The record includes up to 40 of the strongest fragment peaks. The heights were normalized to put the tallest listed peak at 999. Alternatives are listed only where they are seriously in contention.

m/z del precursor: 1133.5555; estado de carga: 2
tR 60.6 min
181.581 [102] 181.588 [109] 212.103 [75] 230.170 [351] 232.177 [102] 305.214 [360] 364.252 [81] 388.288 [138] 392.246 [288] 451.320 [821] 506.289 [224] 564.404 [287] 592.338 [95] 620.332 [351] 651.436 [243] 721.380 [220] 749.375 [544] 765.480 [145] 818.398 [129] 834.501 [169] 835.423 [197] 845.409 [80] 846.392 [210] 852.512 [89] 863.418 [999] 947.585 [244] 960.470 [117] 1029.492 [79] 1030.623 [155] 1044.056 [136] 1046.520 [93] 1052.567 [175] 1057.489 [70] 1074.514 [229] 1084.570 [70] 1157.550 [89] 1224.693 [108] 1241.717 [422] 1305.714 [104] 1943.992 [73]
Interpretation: [TMTpro]-SNNENPNM[Oxidation]LS[Phospho]NSLK[TMTpro]
Reliability: very high
Close rivals: nothing close
Error: +0.3 ppm | Explained intensity: 75% | Precursor neutral mass: 2265.096 Da
Ions assigned:
internal-NP: 212.103
whole tag: 305.214
a1: 364.252
b1: 392.246
y1: 451.320
b2: 506.289
y2: 564.404
a3: 592.338
b3: 620.332
y3: 651.436
a4: 721.380
b4: 749.375
y4: 765.480
y5-H3PO4: 834.501
a5: 835.423
b5-H2O: 845.409
b5-NH3: 846.392
b5: 863.418
y6-H3PO4: 947.585
b6: 960.470
a7: 1046.520
b7-NH3: 1057.489
b7: 1074.514
prec-H3PO4++: 1084.570
b8-CH4SO: 1157.550
y9-H3PO4: 1305.714

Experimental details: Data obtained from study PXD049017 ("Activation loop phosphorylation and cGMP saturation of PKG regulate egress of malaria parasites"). The origin of the sample is Plasmodium falciparum 3D7. The sample: strain: 3D7; material: schizonts; treatment: compound 2 for 2 h then washout for 15 min; extract: phosphopeptides (SMOAC TiO2 and Fe-NTA), high pH reversed-phase fraction; tmt mix: PKG-GFP control, pkg T695A and pkg T695E lines (rapamycin treated), 3 biological x 2 technical replicates; fraction: 4. The sample was digested using trypsin. Instrument: Orbitrap Eclipse, HCD.